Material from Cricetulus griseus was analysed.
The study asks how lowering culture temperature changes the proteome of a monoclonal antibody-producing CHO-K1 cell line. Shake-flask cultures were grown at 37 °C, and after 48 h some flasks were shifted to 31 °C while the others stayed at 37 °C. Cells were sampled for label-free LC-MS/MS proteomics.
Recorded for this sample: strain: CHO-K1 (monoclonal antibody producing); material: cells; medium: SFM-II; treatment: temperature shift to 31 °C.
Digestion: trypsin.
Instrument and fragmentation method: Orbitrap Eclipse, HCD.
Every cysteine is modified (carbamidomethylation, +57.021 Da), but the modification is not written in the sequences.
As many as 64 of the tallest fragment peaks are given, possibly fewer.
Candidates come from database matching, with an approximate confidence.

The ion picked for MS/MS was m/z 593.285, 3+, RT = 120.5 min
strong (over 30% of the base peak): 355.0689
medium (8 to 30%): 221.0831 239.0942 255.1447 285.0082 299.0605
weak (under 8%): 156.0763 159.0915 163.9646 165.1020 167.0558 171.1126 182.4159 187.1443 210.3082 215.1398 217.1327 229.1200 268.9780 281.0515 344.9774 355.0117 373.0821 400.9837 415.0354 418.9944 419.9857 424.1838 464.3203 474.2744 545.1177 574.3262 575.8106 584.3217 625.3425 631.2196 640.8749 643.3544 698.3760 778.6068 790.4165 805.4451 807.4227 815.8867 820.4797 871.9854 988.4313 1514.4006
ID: FCADHPFLFFIQHV - 80% or anything else - 20%
Explained peaks: y_2 at 255.14, y_5 at 643.35, y_6 at 790.42, y_9(2+) at 574.33, y_13(2+) at 815.89, b_5 at 631.22, b_8 at 988.43